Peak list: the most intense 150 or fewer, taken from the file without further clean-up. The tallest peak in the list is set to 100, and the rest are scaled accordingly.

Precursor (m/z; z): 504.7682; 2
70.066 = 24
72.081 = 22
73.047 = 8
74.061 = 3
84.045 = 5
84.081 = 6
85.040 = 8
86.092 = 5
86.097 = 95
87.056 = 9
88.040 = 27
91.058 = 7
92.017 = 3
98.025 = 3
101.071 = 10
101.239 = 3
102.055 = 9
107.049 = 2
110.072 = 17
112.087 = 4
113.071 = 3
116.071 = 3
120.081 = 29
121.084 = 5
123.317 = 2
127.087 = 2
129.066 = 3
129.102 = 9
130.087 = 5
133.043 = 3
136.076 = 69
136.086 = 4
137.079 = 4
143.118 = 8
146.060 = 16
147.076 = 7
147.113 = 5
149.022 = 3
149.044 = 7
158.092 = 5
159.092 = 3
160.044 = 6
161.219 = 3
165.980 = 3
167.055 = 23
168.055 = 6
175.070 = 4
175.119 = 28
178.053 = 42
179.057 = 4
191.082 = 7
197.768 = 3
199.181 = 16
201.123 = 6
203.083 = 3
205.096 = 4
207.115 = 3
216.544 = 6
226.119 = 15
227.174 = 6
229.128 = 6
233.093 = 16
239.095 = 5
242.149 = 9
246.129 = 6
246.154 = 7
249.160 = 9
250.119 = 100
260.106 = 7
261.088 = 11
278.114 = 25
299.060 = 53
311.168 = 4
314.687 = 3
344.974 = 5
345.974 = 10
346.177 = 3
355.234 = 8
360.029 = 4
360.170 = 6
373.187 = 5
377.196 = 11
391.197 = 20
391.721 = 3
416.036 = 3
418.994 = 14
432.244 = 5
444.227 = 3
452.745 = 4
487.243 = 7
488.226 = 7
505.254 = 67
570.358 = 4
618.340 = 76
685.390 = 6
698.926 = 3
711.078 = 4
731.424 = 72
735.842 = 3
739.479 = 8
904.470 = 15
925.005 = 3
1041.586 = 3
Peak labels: y1 = 175.12, y2 = 246.15, y3 = 377.20, y5 = 618.34, y6 = 731.42, b2 = 278.11, b3 = 391.20, y1-NH3 = 158.09, y2-NH3 = 229.13, y3-NH3 = 360.17, y4-H2O = 487.24, y4-NH3 = 488.23, b2-H2O = 260.11, b2-NH3 = 261.09, b3-H2O = 373.19, a1 = 87.06, a2 = 250.12, LI-CO internal = 199.18, MA internal = 203.08, LI internal = 227.17, IQ internal = 242.15, LIQ internal = 355.23, IQMA internal = 444.23, immonium Q-NH3 = 84.05, immonium L/I = 86.10, immonium Q = 101.07, immonium R-NH3 = 112.09, immonium Y = 136.08, immonium Y 13C = 137.08
Top candidate: NYLIQMAR
ID confidence: 98%
Mods: none
Theoretical neutral mass: 1007.5222 Da
Intensity explained: 49%
Bonds covered: 5 of 7
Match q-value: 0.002
Neutral mass: 1007.522 Da

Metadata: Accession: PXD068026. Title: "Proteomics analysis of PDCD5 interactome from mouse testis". Material from Mus musculus was analysed. Recorded for this sample: material: testis; genotype: wild type; extract: PDCD5 immunoprecipitate. The digest was prepared with trypsin. The data come from Q Exactive Plus. The peak lists were processed by MaxQuant, which moves fragments of known charge to their 1+ m/z.